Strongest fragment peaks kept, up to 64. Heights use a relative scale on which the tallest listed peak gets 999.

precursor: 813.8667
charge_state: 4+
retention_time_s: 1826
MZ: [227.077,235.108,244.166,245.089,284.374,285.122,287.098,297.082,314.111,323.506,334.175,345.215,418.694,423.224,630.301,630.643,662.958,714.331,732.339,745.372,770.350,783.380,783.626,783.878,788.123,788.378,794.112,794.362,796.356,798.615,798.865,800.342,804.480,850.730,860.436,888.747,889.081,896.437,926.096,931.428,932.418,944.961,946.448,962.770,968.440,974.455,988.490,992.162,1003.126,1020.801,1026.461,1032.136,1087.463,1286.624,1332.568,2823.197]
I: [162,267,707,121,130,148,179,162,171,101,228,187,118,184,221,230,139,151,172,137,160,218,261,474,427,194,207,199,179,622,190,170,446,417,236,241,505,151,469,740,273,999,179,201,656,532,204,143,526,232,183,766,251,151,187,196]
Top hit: [+43.0058]-NSSQQDNSSRESPSLEDEETKKEEETPK as its M+1 isotope
P(correct): 75%
Close rivals: [+43.0058]-NSSQQDN[+0.9840]SSRESPSLEDEETKKEEETPK, probability 5%
Peaks accounted for, assuming the first: 227.08 b(2)-18, 244.17 y(2), 245.09 b(2), 314.11 b(3)-18, 345.22 y(3), 630.30 y(16)^3, 714.33 y(6)-18, 732.34 y(6), 783.38 y(20)^3, 796.36 y(13)^2, 860.44 y(7), 888.75 y(23)^3, 889.08 y(23)^3 M+1, 896.44 y(15)^2, 931.43 y(24)^3, 944.96 y(16)^2, 988.49 y(17)^2, 1003.13 y(26)^3, 1032.14 y(27)^3

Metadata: Origin (species): Homo sapiens. Conditions of this sample: strain: U2OS; treatment: hydroxyurea; time: 2 h; extract: His10-SUMO-2 conjugate purification (denaturing). The proteins underwent trypsin digestion. These are HCD spectra.